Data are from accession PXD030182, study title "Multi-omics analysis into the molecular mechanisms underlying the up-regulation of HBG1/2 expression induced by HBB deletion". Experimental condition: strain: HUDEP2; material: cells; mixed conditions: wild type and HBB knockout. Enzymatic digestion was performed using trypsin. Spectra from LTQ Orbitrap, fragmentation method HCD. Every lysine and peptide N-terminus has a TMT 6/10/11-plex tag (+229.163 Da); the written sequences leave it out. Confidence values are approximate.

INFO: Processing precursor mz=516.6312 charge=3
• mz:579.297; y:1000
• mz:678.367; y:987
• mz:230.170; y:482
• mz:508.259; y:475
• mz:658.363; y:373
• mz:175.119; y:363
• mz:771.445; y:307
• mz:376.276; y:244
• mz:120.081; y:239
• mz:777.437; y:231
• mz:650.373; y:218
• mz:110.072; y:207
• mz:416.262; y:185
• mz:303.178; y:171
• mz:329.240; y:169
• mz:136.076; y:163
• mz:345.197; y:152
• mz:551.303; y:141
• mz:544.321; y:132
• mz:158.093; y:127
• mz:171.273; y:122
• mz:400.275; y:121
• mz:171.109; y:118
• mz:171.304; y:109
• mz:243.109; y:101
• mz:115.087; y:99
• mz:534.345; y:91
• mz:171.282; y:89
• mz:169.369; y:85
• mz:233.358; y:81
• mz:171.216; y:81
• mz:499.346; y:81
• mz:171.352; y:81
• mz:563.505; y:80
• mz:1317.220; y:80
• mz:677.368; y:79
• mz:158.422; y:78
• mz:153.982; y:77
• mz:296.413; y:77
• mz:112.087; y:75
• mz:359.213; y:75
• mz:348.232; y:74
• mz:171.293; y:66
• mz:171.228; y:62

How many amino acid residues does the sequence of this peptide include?
The peptide is 12 residues long.

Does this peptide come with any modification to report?
No modification to report.

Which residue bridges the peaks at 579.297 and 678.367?
The peaks are 99.070 apart, matching valine (V) with residue mass 99.068.

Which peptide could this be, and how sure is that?
1) DYAVVLNQLGAR - 0.99

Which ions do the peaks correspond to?
imm. R-NH3 at 112.087 | imm. Y at 136.076 | y1-NH3 at 158.093 | y1 at 175.119 | cleaved tag at 230.170 | int. NQ at 243.109 | y3 at 303.178 | b1 at 345.197 | y4 at 416.262 | b2 at 508.259 | y5 at 544.321 | a3 at 551.303 | b3 at 579.297 | a4 at 650.373 | y6 at 658.363 | b4 at 678.367 | y7 at 771.445 | b5 at 777.437

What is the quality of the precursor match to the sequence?
The deviation from the calculated m/z of 516.6296 is +3.1 ppm.

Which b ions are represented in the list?
b1, b2, b3, b4 and b5.

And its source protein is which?
Cullin-7 (CUL7, Q14999), residues 741 to 752.